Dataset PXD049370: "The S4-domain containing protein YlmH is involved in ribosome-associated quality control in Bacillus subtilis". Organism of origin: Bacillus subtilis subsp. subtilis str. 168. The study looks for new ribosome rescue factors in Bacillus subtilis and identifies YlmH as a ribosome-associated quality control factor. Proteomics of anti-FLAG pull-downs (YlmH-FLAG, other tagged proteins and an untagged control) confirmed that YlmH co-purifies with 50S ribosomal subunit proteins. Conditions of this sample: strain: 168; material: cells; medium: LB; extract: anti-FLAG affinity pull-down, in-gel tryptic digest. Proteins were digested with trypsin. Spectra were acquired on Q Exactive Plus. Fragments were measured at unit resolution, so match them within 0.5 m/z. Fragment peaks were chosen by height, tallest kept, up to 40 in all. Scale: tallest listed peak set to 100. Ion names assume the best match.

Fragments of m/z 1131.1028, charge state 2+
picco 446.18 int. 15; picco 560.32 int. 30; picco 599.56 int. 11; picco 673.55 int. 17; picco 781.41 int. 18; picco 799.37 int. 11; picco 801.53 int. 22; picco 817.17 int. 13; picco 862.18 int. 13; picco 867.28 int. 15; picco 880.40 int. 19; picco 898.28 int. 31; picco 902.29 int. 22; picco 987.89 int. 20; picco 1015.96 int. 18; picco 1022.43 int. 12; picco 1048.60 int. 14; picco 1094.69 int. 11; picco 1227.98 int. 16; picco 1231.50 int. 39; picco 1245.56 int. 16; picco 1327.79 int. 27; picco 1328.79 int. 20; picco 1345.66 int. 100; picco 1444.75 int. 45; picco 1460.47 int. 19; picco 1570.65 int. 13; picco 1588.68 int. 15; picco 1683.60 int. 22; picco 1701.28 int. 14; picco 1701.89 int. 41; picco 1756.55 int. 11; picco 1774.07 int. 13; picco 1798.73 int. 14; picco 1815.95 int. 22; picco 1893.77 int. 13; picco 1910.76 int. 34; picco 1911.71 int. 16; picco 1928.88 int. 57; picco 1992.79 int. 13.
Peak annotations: 446.18 y4; 560.32 y5; 801.53 y7; 902.29 y8; 1231.50 y11; 1345.66 y12; 1444.75 y13; 1774.07 y16; 987.89 y18(2+); 817.17 b8; 1245.56 b12; 1460.47 b14; 1588.68 b15; 1701.89 b16; 1815.95 b17; 1928.88 b18; 1327.79 y12-H2O; 799.37 b8-H2O; 898.28 b9-H2O; 1570.65 b15-H2O; 1798.73 b17-NH3; 1910.76 b18-H2O; 673.55 y6 or y12(2+); 1328.79 y12-H2O+i; 1911.71 b18-H2O+i
Likeliest peptide: TVSTVSELVNNTNTQINIVSK
Probability: 99%
Modifications: none
Chemical formula: C95H165N27O36
Error: -0.0 ppm
Bonds covered: 12 of 20
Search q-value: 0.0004
Protein's organism: Bacillus subtilis
Neutral mass: 2260.191 Da
Residues the ladder does not order: T1-S3, T4-V5, S6-L8, N11-T12, V19-K21